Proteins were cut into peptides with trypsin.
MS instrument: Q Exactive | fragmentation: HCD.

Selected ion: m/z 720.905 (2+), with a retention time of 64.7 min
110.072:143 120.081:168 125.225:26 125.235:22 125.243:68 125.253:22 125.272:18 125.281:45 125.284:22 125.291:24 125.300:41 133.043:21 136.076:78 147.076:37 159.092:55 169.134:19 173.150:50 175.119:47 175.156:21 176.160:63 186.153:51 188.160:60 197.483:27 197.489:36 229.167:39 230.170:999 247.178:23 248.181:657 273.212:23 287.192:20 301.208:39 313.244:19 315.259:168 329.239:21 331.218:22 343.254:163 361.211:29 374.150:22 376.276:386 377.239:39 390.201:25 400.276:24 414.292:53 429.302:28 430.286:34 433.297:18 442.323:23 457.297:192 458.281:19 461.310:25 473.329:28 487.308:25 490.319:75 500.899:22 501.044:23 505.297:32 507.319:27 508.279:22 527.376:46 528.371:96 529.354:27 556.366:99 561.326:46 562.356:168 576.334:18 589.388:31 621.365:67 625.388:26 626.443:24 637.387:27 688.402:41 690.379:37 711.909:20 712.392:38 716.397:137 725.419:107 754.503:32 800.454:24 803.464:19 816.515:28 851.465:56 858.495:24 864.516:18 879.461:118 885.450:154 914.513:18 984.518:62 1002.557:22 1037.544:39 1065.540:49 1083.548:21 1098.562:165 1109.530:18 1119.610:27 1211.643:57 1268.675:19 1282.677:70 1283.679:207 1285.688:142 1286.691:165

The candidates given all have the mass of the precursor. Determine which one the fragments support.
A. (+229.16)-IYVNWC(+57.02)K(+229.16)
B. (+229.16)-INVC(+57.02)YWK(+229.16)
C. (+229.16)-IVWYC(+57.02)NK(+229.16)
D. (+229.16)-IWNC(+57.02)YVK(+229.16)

Candidate B.

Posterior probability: 99%
Fragment assignments: 133.043 (imm. C(cam)), 136.076 (imm. Y), 159.092 (imm. W), 230.170 (intact tag), 315.259 (a(1)), 343.254 (b(1)), 374.150 (internal NVC(+57.02)), 376.276 (y(1)), 429.302 (a(2)), 457.297 (b(2)), 528.371 (a(3)), 556.366 (b(3)), 562.356 (y(2)), 688.402 (a(4)), 711.909 (precursor-H2O^2+), 712.392 (precursor-NH3^2+), 716.397 (b(4)), 725.419 (y(3)), 851.465 (a(5)), 879.461 (b(5)), 885.450 (y(4)), 984.518 (y(5)), 1037.544 (a(6)), 1065.540 (b(6)), 1098.562 (y(6))